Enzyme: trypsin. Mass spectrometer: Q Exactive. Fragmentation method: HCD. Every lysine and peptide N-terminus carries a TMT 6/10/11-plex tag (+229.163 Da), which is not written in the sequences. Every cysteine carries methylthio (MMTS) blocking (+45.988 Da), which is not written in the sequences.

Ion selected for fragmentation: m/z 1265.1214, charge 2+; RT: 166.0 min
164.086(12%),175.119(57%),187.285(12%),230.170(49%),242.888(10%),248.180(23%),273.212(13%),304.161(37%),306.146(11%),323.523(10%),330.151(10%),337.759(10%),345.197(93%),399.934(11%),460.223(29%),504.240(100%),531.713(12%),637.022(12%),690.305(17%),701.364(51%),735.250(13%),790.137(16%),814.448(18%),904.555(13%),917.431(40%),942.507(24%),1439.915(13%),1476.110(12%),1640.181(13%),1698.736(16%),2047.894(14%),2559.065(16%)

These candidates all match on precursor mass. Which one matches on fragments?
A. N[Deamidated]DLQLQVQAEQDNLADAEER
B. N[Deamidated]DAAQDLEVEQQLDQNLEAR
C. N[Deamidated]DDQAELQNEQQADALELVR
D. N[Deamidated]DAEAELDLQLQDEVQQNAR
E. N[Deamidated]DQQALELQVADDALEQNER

A. Count of matched b and y ions: 10 for A, 3 for B, 3 for C, 3 for D and 4 for E.

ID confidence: almost certain, 99%
Peak assignments: 175.119: y1; 304.161: y2; 504.240: y4; 690.305: y6; 917.431: y8; 345.197: b1; 460.223: b2; 701.364: b4; 814.448: b5; 942.507: b6; 230.170: cleaved tag